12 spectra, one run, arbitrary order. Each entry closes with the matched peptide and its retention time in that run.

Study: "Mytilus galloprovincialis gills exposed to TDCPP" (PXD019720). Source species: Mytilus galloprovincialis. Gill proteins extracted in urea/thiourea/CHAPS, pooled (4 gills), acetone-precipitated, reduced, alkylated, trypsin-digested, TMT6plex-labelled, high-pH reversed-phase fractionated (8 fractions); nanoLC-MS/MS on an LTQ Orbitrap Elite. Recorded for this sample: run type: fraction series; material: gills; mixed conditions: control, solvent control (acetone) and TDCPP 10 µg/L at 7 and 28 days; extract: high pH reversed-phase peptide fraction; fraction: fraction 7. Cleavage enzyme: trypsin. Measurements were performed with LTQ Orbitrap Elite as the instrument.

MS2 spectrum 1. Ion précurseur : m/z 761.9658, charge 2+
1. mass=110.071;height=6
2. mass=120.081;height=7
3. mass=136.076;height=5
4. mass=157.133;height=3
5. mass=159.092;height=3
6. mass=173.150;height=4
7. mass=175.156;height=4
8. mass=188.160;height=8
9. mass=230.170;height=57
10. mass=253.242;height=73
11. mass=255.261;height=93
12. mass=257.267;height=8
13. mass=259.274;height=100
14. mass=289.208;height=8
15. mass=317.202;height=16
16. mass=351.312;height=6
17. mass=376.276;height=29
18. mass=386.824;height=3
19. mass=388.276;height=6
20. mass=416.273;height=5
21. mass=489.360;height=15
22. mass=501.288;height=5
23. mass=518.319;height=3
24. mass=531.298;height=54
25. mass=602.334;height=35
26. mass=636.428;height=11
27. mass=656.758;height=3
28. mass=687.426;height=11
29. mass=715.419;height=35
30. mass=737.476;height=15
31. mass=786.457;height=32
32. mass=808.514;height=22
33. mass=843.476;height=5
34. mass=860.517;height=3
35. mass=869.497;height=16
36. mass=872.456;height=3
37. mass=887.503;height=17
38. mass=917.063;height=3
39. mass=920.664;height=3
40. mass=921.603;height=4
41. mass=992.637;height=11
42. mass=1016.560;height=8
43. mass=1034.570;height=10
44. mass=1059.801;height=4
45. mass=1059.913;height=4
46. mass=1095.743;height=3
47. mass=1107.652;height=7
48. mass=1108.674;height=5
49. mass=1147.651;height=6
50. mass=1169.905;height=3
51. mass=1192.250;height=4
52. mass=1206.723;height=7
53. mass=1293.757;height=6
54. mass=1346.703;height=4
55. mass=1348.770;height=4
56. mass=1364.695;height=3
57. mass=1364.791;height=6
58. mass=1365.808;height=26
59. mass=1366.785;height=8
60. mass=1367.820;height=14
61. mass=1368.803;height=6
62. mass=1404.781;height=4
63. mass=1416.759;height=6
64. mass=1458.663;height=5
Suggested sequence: [TMT6plex]-SVDALATFIK[TMT6plex]
Conf.: confident, 99%
Annotation:
mz,ion
120.081,imm F
230.170,cleaved tag
289.208,a1
317.202,b1
376.276,y1
388.276,a2
416.273,b2
489.360,y2
531.298,b3
602.334,b4
636.428,y3
687.426,a5
715.419,b5
737.476,y4
786.457,b6
808.514,y5
869.497,b7-H2O
887.503,b7
921.603,y6
992.637,y7
1016.560,b8-H2O
1034.570,b8
1107.652,y8
1147.651,b9
1206.723,y9
Eluted at 164.4 min

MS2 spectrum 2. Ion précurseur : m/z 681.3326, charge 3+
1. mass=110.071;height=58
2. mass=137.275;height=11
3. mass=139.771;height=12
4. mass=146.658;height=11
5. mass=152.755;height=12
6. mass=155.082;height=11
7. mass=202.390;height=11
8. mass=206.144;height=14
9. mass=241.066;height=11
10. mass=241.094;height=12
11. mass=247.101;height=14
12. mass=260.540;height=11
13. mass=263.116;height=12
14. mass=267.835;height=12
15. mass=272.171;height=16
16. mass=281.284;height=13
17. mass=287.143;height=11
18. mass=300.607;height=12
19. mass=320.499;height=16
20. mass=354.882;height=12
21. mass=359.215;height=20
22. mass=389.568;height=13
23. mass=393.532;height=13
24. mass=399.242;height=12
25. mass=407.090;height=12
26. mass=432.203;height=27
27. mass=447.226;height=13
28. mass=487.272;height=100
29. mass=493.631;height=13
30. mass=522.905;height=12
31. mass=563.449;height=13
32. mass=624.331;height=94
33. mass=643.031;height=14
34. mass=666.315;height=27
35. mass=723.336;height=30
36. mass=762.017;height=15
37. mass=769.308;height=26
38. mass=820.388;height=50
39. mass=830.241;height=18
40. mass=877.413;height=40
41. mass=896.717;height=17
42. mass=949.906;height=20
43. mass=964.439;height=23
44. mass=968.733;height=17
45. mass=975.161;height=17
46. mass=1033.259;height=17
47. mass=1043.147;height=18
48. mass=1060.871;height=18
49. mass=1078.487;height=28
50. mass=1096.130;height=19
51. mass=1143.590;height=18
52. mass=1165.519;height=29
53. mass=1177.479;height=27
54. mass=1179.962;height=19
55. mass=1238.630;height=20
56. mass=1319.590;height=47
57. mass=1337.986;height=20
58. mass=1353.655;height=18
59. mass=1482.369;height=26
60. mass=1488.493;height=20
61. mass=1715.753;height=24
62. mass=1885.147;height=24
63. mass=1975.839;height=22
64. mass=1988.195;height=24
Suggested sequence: [TMT6plex]-EQHVGPSNSGPGPHC[Carbamidomethyl]PR
Conf.: confident, 99%
Annotation:
mz,ion
110.071,imm H
155.082,internal GP
272.171,y2
359.215,b1
432.203,y3
487.272,b2
624.331,b3
666.315,y5
723.336,y6
820.388,y7
877.413,y8
964.439,y9
1078.487,y10
1165.519,y11
1319.590,y13
Eluted at 27.6 min

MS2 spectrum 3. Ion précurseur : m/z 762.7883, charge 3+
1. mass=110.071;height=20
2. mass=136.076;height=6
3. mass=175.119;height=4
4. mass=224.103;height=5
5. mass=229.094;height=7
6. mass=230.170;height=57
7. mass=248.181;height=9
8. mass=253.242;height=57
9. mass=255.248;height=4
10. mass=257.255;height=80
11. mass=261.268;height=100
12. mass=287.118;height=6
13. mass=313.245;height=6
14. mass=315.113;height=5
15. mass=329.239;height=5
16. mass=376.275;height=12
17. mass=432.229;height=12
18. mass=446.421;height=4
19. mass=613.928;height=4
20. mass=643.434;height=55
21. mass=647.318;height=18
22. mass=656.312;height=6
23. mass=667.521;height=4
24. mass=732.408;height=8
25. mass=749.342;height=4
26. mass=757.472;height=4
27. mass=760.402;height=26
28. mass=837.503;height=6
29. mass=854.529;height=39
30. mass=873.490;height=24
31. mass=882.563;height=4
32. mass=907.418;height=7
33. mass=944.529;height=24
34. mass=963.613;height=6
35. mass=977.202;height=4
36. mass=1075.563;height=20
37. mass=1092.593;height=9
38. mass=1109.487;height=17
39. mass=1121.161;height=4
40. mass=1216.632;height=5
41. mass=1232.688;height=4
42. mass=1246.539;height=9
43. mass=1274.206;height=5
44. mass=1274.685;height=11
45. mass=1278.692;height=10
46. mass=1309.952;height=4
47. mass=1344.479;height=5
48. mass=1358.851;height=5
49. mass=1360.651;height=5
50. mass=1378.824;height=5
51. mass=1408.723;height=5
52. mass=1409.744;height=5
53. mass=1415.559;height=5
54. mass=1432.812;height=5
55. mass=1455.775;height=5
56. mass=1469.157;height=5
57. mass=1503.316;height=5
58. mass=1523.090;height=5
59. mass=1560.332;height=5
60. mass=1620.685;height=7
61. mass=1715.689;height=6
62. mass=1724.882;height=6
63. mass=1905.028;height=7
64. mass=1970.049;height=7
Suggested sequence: [TMT6plex]-SDSAGILAMK[TMT6plex]PNPGLK[TMT6plex]
Conf.: confident, 99%
Annotation:
mz,ion
230.170,cleaved tag
376.275,y1
432.229,b2
643.434,y4
647.318,b5
732.408,a6
757.472,y5
760.402,b6
837.503,y6-NH3
854.529,y6
873.490,b7
944.529,b8
1075.563,b9
1432.812,b10
Eluted at 129.6 min

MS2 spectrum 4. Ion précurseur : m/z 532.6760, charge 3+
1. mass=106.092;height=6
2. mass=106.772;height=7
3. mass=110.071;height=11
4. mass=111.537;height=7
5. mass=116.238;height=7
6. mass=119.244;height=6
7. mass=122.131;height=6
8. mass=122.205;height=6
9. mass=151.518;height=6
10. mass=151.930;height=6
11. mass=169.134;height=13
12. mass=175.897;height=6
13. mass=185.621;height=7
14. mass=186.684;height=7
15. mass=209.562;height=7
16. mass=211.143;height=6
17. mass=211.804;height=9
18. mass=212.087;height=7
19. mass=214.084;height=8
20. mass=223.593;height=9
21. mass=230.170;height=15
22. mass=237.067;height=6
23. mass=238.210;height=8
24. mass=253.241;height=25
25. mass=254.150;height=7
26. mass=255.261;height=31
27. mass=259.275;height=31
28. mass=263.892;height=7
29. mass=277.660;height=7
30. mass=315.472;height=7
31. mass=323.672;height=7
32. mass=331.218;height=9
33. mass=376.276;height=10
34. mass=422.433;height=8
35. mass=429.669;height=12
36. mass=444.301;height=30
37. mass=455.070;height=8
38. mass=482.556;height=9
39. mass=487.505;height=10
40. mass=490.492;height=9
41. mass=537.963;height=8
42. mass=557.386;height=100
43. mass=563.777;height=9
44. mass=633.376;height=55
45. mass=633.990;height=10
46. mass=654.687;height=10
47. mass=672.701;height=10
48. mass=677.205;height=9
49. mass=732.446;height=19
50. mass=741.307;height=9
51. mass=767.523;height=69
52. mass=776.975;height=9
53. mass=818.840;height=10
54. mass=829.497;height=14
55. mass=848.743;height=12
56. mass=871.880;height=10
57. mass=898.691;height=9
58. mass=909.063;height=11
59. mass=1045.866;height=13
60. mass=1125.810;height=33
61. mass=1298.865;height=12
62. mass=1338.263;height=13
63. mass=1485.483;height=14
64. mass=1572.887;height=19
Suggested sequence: [TMT6plex]-TLLPLPVGAEK[TMT6plex]
Conf.: confident, 99%
Annotation:
mz,ion
230.170,cleaved tag
254.150,internal PVG
331.218,b1
376.276,y1
444.301,b2
557.386,b3
633.376,y4
732.446,y5
767.523,b5
829.497,y6
Eluted at 155.5 min

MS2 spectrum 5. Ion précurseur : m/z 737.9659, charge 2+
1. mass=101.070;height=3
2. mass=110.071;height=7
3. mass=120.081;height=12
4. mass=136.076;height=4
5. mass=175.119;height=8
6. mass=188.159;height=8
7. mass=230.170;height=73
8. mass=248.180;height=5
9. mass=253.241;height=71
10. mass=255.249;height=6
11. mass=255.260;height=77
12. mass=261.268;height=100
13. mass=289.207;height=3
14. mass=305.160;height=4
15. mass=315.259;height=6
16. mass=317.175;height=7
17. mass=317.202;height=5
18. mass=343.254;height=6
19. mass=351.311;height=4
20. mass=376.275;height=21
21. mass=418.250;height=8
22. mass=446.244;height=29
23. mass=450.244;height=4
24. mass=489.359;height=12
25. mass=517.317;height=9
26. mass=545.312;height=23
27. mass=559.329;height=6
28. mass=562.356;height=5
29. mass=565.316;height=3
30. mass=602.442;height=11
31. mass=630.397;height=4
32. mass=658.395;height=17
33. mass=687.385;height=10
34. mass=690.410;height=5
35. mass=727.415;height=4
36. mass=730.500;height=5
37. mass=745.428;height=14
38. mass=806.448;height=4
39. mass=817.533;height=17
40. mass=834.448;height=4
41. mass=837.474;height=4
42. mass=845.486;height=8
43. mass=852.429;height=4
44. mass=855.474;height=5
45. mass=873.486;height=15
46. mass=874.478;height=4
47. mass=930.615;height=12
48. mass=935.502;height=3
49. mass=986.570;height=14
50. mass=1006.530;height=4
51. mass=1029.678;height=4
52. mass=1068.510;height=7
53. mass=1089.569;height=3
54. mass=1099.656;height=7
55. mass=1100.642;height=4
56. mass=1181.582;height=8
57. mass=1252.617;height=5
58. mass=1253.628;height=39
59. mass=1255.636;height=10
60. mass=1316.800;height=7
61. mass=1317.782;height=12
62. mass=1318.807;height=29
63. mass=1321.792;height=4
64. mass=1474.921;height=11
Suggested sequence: [TMT6plex]-SEVLSQLLK[TMT6plex]
Conf.: confident, 99%
Annotation:
mz,ion
101.070,imm Q
230.170,cleaved tag
289.207,a1
317.202,b1
376.275,y1
418.250,a2
446.244,b2
489.359,y2
517.317,a3
545.312,b3
602.442,y3
630.397,a4
658.395,b4
727.415,b5-H2O
730.500,y4
745.428,b5
817.533,y5
845.486,a6
855.474,b6-H2O
873.486,b6
930.615,y6
986.570,b7
1029.678,y7
1099.656,b8
1474.921,parent
Eluted at 153.7 min

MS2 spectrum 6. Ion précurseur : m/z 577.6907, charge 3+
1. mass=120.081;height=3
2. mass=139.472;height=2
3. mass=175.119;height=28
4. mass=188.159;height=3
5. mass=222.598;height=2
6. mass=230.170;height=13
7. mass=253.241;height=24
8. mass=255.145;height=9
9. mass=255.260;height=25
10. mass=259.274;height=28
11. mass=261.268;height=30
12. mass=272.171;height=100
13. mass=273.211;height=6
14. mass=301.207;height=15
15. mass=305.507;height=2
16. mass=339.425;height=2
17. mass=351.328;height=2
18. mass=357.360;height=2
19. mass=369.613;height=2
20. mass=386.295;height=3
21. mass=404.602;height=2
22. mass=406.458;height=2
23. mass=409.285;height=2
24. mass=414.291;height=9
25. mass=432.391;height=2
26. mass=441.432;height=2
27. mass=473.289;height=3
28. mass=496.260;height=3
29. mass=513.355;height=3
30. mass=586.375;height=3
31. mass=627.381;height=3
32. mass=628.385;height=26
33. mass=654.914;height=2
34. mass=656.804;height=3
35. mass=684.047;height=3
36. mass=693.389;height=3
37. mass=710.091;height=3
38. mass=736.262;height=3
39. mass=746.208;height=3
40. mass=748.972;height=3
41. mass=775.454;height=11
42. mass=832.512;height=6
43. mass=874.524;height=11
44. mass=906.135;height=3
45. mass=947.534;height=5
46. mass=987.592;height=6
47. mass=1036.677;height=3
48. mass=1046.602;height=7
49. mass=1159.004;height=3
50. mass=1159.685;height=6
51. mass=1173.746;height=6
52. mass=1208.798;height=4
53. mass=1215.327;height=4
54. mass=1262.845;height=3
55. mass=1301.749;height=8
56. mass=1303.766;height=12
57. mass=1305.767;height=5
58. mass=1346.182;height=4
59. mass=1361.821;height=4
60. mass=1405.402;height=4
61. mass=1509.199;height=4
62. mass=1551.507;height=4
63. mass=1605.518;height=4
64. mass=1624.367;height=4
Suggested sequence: [TMT6plex]-AIVDFVLK[TMT6plex]DPR
Conf.: confident, 99%
Annotation:
mz,ion
120.081,imm F
175.119,y1
230.170,cleaved tag
255.145,y2-NH3
272.171,y2
273.211,a1
301.207,b1
386.295,a2
414.291,b2
473.289,internal K[TMT6plex]D
513.355,b3
586.375,internal LK[TMT6plex]D
628.385,b4
775.454,b5
874.524,b6
Eluted at 151.3 min

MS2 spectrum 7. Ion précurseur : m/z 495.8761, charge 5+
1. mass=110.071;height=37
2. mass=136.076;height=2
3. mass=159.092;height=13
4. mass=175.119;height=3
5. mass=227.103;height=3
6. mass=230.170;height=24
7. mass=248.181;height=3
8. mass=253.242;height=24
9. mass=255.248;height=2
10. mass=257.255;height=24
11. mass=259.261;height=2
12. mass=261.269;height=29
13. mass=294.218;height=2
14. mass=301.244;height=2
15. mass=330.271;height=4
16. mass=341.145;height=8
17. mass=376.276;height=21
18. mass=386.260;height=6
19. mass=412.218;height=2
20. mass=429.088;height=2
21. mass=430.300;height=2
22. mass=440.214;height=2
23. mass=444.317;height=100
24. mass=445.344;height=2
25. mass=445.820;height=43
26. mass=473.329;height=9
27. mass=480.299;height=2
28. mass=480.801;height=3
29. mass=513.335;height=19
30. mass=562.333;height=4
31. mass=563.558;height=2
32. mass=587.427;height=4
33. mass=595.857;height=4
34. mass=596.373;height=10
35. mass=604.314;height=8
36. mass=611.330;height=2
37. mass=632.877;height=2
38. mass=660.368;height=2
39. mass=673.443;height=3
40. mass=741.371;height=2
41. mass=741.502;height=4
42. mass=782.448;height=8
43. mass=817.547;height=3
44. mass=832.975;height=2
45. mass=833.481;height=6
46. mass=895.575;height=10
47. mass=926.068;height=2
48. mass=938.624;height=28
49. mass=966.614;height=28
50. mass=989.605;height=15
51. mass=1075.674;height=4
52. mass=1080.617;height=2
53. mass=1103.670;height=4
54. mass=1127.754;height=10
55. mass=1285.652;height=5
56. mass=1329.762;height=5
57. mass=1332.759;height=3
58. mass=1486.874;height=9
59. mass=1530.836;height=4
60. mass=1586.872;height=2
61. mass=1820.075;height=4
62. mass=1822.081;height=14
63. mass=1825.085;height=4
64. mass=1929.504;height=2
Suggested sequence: [TMT6plex]-K[TMT6plex]PGPGAHSPENVWM[Oxidation]HK[TMT6plex]
Conf.: confident, 99%
Annotation:
mz,ion
110.071,imm H
159.092,imm W
230.170,cleaved tag
294.218,b1++
341.145,internal PEN
376.276,y1
440.214,internal PENV
513.335,y2
587.427,b1
595.857,b8++
596.373,y3-CH4SO
660.368,y3
741.502,b3
782.448,y4-CH4SO
895.575,b5
938.624,a6
966.614,b6
1075.674,a7
1103.670,b7
1285.652,y8
1530.836,b11
Eluted at 66.7 min

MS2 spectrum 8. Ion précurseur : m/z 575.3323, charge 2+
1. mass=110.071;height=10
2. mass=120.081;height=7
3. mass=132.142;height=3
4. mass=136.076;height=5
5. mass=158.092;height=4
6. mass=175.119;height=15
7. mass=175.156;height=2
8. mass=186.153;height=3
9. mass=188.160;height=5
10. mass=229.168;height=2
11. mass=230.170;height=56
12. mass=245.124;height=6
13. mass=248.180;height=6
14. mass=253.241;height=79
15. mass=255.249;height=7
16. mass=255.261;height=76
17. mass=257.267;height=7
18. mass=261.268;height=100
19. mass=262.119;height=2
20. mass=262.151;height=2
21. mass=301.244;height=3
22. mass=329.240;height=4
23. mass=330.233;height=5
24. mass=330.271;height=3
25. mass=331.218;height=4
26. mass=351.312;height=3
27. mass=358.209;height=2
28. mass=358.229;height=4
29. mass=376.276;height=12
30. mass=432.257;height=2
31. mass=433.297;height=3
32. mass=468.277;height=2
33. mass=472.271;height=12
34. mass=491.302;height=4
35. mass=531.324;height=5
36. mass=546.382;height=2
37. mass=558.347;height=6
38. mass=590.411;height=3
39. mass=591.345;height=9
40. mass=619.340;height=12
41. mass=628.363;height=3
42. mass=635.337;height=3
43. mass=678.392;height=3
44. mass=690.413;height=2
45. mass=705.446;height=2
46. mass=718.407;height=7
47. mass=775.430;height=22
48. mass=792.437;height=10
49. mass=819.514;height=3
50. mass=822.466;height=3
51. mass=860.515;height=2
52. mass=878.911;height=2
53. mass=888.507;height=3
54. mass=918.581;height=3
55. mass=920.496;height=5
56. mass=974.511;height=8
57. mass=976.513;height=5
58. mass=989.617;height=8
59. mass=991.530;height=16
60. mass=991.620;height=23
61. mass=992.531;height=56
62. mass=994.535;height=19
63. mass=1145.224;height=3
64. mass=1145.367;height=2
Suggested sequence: [TMT6plex]-QNFVGLSR
Conf.: confident, 99%
Annotation:
mz,ion
120.081,imm F
158.092,y1-NH3
175.119,y1
230.170,cleaved tag
245.124,y2-NH3
262.151,y2
330.233,a1
358.209,y3-NH3
358.229,b1
432.257,y4
472.271,b2
531.324,y5
591.345,a3
619.340,b3
678.392,y6
690.413,a4
718.407,b4
775.430,b5
792.437,y7
860.515,a6
888.507,b6
Eluted at 86.7 min

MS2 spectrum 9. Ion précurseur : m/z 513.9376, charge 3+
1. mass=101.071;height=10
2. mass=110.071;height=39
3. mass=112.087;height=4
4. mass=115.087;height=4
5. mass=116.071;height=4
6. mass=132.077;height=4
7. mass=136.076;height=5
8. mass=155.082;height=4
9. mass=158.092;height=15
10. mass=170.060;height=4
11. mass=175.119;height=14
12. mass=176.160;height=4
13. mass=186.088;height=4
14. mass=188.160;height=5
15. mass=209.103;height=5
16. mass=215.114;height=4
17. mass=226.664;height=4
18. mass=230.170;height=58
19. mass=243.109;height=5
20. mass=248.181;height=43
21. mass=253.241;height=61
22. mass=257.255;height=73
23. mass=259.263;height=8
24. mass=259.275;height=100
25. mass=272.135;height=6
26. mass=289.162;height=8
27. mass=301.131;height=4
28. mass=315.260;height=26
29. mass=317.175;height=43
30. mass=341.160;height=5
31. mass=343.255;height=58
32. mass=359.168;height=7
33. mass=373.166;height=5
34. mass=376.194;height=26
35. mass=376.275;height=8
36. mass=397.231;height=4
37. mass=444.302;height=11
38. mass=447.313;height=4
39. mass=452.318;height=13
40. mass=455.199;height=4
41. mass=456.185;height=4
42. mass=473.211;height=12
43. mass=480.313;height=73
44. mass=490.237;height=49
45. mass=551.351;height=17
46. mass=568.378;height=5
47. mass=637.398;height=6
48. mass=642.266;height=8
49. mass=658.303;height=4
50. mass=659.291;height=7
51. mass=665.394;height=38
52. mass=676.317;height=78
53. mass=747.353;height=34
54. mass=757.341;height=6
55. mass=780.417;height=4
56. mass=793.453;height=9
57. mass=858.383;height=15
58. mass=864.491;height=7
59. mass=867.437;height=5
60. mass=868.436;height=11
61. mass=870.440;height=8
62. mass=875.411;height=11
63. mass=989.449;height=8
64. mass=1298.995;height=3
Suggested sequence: [TMT6plex]-IHANQAWNSGGR
Conf.: confident, 99%
Annotation:
mz,ion
101.071,imm Q
110.071,imm H
112.087,imm R-NH3
158.092,y1-NH3
175.119,y1
186.088,internal AN
209.103,internal HA
215.114,y2-NH3
230.170,cleaved tag
243.109,internal NQ
272.135,y3-NH3
289.162,y3
301.131,internal WN
315.260,a1
343.255,b1
359.168,y4-NH3
376.194,y4
397.231,b5++
452.318,a2
473.211,y5-NH3
480.313,b2
490.237,y5
551.351,b3
637.398,a4
658.303,y6-H2O
659.291,y6-NH3
665.394,b4
676.317,y6
747.353,y7
793.453,b5
858.383,y8-NH3
864.491,b6
875.411,y8
989.449,y9
Eluted at 52.0 min

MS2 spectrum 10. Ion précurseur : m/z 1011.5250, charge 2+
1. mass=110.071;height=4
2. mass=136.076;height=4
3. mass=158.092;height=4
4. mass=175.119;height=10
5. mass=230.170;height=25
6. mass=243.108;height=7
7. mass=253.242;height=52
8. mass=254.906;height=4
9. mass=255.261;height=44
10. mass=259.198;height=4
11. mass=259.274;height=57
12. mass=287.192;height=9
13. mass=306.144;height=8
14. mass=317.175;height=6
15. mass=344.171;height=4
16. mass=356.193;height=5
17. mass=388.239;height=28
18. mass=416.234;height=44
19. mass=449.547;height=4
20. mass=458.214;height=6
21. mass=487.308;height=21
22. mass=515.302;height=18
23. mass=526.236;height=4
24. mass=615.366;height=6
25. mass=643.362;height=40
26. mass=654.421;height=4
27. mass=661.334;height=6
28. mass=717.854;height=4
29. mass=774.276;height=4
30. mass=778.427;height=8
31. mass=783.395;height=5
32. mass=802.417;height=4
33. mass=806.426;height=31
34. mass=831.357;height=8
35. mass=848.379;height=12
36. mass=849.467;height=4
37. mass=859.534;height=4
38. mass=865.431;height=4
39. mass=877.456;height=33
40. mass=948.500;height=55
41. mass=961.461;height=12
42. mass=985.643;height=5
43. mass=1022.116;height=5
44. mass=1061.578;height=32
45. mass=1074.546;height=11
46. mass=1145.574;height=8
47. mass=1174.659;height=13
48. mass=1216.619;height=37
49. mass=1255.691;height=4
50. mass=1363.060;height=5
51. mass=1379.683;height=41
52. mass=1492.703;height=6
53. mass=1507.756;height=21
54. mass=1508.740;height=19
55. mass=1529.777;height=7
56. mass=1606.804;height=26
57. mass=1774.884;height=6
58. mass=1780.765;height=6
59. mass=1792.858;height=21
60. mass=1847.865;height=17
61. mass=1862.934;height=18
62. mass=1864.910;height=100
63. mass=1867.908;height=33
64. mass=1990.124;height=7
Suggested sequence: [TMT6plex]-GEVQYAALINQMNWR
Conf.: confident, 99%
Annotation:
mz,ion
136.076,imm Y
158.092,y1-NH3
175.119,y1
230.170,cleaved tag
243.108,internal NQ
259.198,a1
287.192,b1
306.144,internal YAA
344.171,y2-NH3
356.193,internal INQ
388.239,a2
416.234,b2
458.214,y3-NH3
487.308,a3
515.302,b3
615.366,a4
643.362,b4
778.427,a5
806.426,b5
831.357,y6-NH3
848.379,y6
849.467,a6
877.456,b6
948.500,b7
961.461,y7
1061.578,b8
1074.546,y8
1145.574,y9
1174.659,b9
1216.619,y10
1379.683,y11
1507.756,y12
1529.777,b12-H2O
1606.804,y13
Eluted at 171.3 min

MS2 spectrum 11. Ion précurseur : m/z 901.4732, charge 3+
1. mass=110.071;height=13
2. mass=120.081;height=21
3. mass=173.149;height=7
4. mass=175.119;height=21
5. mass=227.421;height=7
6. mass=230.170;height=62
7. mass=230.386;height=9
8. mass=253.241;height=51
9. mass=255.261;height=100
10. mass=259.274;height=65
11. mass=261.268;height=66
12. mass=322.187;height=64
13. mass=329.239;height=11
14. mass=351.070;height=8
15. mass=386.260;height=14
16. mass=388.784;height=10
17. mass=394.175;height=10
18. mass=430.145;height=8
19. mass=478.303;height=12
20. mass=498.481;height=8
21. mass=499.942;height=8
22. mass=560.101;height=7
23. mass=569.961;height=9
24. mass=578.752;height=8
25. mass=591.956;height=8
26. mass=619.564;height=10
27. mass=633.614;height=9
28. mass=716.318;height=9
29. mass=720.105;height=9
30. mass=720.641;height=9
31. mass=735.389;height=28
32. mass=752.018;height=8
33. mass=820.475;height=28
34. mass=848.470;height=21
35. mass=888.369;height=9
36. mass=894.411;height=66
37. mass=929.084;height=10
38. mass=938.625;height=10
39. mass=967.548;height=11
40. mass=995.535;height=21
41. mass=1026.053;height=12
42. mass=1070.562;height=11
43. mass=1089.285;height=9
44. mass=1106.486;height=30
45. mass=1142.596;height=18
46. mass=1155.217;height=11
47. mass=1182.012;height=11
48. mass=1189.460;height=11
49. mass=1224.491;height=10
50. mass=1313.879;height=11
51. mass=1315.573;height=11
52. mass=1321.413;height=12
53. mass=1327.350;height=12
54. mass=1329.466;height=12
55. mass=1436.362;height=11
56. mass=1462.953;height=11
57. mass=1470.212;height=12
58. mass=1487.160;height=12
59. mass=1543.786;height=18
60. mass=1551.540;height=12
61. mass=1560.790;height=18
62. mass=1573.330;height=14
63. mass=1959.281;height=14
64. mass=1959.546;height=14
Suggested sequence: [TMT6plex]-VGYEGIFFPK[TMT6plex]PDSPC[Carbamidomethyl]LDFR
Conf.: confident, 99%
Annotation:
mz,ion
120.081,imm F
175.119,y1
230.170,cleaved tag
322.187,y2
329.239,b1
386.260,b2
735.389,b5
820.475,a6
848.470,b6
894.411,y7
967.548,a7
995.535,b7
1106.486,y9
1142.596,b8
1543.786,y11-NH3
1560.790,y11
Eluted at 181.5 min

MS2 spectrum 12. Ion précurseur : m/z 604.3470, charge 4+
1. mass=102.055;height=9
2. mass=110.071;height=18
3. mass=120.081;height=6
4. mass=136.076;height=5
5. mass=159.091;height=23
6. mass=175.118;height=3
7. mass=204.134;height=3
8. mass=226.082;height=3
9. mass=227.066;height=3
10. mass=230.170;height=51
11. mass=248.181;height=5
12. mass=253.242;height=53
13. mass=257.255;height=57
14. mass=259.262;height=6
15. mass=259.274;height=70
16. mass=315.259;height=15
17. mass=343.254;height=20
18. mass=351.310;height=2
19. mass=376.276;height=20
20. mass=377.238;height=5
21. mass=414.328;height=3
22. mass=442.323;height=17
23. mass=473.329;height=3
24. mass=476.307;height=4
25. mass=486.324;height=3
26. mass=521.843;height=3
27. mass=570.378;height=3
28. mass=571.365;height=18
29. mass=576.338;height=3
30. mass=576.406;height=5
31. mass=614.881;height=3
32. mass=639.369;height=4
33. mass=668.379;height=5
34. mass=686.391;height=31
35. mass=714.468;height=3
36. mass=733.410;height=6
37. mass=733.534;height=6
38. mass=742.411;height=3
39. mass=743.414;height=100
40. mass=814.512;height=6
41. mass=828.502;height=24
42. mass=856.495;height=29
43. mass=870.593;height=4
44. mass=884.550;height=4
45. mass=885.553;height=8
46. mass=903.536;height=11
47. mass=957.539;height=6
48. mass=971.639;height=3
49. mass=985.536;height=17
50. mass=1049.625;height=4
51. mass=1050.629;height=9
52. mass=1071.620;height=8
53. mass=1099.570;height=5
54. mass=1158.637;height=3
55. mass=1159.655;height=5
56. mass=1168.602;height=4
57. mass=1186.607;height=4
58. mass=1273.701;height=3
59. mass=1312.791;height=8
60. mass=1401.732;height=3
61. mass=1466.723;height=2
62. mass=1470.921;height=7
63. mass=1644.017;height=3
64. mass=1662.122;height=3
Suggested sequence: [TMT6plex]-LVEDGLENSWATHK[TMT6plex]K[TMT6plex]
Conf.: confident, 99%
Annotation:
mz,ion
102.055,imm E
110.071,imm H
159.091,imm W
230.170,cleaved tag
315.259,a1
343.254,b1
376.276,y1
414.328,a2
442.323,b2
486.324,y4++
521.843,y5++
571.365,b3
614.881,y6++
668.379,b4-H2O
686.391,b4
733.534,y2
743.414,b5
828.502,a6
856.495,b6
870.593,y3
957.539,a7
971.639,y4
985.536,b7
1168.602,b9-H2O
1186.607,b9
Eluted at 114.8 min